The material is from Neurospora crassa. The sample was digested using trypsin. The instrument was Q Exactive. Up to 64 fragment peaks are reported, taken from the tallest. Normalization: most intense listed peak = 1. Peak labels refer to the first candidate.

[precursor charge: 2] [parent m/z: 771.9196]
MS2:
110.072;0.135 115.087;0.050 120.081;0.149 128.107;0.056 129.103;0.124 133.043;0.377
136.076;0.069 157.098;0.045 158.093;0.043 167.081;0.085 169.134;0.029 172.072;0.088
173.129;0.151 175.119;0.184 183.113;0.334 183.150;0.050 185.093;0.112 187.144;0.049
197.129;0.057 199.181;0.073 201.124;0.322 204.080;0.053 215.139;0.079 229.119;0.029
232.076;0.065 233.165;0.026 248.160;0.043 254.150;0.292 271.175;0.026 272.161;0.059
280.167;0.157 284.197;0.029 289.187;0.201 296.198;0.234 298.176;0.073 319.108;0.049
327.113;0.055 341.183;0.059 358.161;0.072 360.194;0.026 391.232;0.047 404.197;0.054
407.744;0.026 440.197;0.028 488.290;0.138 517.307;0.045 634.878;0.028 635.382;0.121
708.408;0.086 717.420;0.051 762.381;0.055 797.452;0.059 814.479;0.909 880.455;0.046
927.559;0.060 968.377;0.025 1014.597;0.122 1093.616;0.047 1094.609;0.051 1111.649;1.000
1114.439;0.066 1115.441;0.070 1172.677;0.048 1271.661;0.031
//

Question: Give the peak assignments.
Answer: 175.119 y1 +R | 517.307 y4 +QTL | 717.420 y6 +TV | 814.479 y7 +P | 407.744 y7++ | 927.559 y8 +L | 1014.597 y9 +S | 1111.649 y10 +P | 201.124 b2 +LS | 272.161 b3 +A | 158.093 y1-NH3 | 271.175 y2-NH3 | 797.452 y7-NH3 | 1094.609 y10-NH3 | 183.113 b2-H2O | 254.150 b3-H2O | 173.129 a2 | 157.098 internal-PS-CO | 167.081 internal-PS-H2O | 185.093 internal-PS | 187.144 internal-TL-CO | 197.129 internal-TL-H2O | 204.080 internal-AC(cam)-CO | 215.139 internal-TL | 232.076 internal-AC(cam) | 280.167 internal-PSL-H2O | 298.176 internal-PSL | 319.108 internal-SAC(cam) | 133.043 imm C(cam)

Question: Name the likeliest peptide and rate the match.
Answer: LSAC(cam)PSLPTVQTLR
ID confidence: firm

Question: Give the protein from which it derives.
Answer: Uncharacterized protein (NCU09499, Q7S1H2), residues 739 to 752.

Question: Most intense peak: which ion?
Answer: The ion y10 gives the peak at m/z 1111.649; it corresponds to the last 10 residues (PSLPTVQTLR), charge 1+.